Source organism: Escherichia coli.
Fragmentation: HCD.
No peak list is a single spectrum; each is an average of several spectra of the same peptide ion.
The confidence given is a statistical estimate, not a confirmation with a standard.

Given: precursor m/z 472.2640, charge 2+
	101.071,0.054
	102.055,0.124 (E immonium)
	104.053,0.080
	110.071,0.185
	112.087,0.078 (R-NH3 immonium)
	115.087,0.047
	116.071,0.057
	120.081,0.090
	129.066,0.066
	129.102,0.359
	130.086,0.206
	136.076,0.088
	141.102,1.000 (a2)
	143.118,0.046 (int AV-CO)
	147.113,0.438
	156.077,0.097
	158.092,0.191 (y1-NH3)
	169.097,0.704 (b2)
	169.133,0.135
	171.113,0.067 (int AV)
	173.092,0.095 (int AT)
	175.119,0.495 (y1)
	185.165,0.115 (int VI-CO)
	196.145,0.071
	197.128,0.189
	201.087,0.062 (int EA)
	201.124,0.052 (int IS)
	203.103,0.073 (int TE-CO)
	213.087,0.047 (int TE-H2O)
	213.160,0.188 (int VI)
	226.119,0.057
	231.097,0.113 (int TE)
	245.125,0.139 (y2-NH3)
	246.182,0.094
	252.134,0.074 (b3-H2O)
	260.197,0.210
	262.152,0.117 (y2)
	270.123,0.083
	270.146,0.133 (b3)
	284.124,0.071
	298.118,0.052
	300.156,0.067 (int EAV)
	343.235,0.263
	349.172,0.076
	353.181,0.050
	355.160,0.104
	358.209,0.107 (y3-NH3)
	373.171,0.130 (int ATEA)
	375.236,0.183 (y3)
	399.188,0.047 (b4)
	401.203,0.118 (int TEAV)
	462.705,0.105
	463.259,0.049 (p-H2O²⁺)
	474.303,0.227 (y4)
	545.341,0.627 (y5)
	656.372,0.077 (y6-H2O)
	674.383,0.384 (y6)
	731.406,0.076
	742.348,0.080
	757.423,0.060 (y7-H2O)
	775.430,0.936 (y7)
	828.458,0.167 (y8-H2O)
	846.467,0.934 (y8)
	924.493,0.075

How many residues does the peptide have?
It contains 9 residues.

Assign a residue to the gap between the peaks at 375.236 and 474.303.
A difference of 99.067 is observed; it matches valine (V), residue mass 99.068.

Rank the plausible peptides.
#1 PATEAVISR, 99%

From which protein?
Lactaldehyde dehydrogenase (aldA, P25553), residues 29 to 37.